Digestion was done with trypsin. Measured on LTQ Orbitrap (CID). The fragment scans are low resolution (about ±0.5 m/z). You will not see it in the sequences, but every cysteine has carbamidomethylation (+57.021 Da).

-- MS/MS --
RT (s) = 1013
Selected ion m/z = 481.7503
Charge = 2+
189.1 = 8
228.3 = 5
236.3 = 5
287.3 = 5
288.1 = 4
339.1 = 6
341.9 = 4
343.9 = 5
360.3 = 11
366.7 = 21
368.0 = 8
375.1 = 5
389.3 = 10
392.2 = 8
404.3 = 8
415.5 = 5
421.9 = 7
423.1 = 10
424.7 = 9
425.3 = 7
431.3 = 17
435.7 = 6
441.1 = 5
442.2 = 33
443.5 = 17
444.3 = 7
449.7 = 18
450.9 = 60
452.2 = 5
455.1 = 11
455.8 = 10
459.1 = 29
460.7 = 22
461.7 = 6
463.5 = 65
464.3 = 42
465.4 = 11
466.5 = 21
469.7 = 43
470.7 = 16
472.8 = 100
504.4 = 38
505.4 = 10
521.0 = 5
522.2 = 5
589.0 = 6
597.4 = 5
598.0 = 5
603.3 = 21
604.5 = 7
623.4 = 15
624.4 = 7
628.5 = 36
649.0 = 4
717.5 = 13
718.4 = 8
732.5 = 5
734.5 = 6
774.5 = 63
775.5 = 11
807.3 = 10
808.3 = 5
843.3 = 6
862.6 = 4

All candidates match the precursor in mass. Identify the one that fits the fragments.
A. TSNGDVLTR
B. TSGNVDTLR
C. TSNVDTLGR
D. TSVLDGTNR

Answer B: TSGNVDTLR. b and y ions that find a matching peak: 6 for A, 10 for B, 3 for C and 4 for D.

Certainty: almost certain
Assigned peaks:
- 189.1: b2
- 228.3: b3-H2O
- 360.3: b4
- 389.3: y3
- 431.3: y8²⁺ or a5
- 459.1: b5
- 472.8: precursor-H2O²⁺
- 504.4: y4
- 505.4: y4 isotope
- 603.3: y5
- 604.5: y5 isotope
- 717.5: y6
- 718.4: y6 isotope
- 774.5: y7
- 775.5: y7 isotope